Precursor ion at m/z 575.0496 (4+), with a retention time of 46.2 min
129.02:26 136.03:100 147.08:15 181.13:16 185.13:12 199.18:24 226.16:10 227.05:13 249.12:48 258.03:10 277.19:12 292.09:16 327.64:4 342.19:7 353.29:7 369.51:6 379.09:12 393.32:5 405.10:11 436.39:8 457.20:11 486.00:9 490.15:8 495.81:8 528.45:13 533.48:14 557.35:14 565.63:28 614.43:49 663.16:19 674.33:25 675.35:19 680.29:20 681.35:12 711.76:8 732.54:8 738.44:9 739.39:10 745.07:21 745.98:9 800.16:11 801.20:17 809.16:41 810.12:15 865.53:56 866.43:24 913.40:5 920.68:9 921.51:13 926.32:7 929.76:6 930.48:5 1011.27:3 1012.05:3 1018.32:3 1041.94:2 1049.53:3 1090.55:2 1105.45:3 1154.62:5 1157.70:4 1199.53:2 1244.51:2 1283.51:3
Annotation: {"imm(Y)": 136.03, "a2": 249.12, "b2": 277.19, "y9²⁺": 565.63, "y11²⁺": 680.29, "y6-H2O": 739.39, "y12²⁺": 745.07, "y13²⁺": 809.16, "y14²⁺": 865.53, "b7-NH3": 921.51, "y15²⁺": 929.76, "y16²⁺": 1011.27}
Assignment: YLYQLQETEKEDLIREAR
Certainty: 0.99
Modifications: none | Monoisotopic mass: 2296.1699 Da | Error: -0.3 ppm | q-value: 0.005 | Observed mass: 2296.169 Da | Order not shown by the fragments: Y1-L2, T8-E9, K10-R18

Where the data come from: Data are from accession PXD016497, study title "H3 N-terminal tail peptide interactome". Taxonomy: Xenopus laevis. Recorded for this sample: material: egg extract; extract: biotinylated H3.3 N-terminal tail peptide pull-down, streptavidin beads. Protein cleavage by trypsin. Data were collected with HCD fragmentation on Orbitrap Fusion. Fragment masses are of low resolution, good to about 0.5 m/z.